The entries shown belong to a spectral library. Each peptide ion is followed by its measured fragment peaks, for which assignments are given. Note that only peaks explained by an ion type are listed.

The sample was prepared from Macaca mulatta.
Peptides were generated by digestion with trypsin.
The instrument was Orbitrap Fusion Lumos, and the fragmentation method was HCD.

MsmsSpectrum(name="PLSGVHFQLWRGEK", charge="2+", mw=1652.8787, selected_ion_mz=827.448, mass=np.array([183.149, 211.144, 298.177, 355.197, 426.274, 454.271, 591.327, 600.818, 675.356, 678.861, 722.381, 738.387, 754.393, 778.929, 788.439, 818.446, 818.943, 866.453, 916.508, 1046.545, 1063.572, 1200.633, 1356.722, 1443.759]), relInt=np.array([3974, 1947, 1147, 2428, 2384, 1694, 2893, 2824, 2858, 1869, 5333, 1557, 1877, 2203, 2845, 4180, 4912, 2159, 3604, 1536, 8567, 10000, 1589, 3785]), ion=["a2", "b2", "b3", "b4", "a5", "b5", "b6", "y9++", "y5", "y11++", "y12++", "b7", "b13++", "y13++", "y6", "p-H2O++", "p-NH3++", "b8", "y7", "y8-NH3", "y8", "y9", "y11", "y12"])
ID confidence: 99%

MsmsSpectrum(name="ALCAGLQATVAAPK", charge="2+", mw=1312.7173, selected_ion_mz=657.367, mass=np.array([129.102, 147.113, 157.133, 185.129, 201.123, 226.157, 242.150, 244.166, 288.138, 315.204, 359.175, 370.210, 386.242, 416.199, 485.307, 529.283, 586.355, 768.426, 785.454, 898.530, 955.559, 1026.593, 1129.602]), relInt=np.array([5054, 928, 10000, 6558, 2238, 1124, 860, 6025, 6094, 2732, 1252, 1105, 3125, 3291, 1340, 1245, 1752, 1259, 7900, 2290, 6206, 2620, 7178]), ion=["y1-H2O", "y1", "a2", "b2", "TV internal", "y2-H2O", "LQ internal", "y2", "b3", "y3", "b4", "AGLQ internal", "y4", "b5", "y5", "b6", "y6", "y8-NH3", "y8", "y9", "y10", "y11", "y12"])
ID confidence: 99%

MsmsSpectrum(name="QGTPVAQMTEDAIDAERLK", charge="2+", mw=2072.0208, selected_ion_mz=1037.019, mass=np.array([169.133, 186.088, 197.129, 268.166, 269.124, 270.109, 287.136, 396.225, 416.298, 466.232, 537.266, 616.381, 731.407, 893.954, 915.527, 944.463, 1028.014, 1028.511, 1030.559, 1159.606, 1260.645, 1391.681, 1502.712, 1519.745, 1590.776, 1786.890]), relInt=np.array([2183, 1216, 1222, 1273, 1393, 831, 2076, 1956, 1257, 2499, 1238, 2502, 1953, 5659, 4880, 818, 3770, 10000, 2474, 2057, 6270, 6958, 1666, 4094, 6138, 3713]), ion=["PV-CO internal", "b2", "PV internal", "PVA internal", "b3-H2O", "b3-NH3", "b3", "PVAQ internal", "y3", "b5-NH3", "b6-NH3", "y5", "y6", "y16++", "y8", "y17++", "p-H2O++", "p-NH3++", "y9", "y10", "y11", "y12", "y13-NH3", "y13", "y14", "y16"])
ID confidence: 99%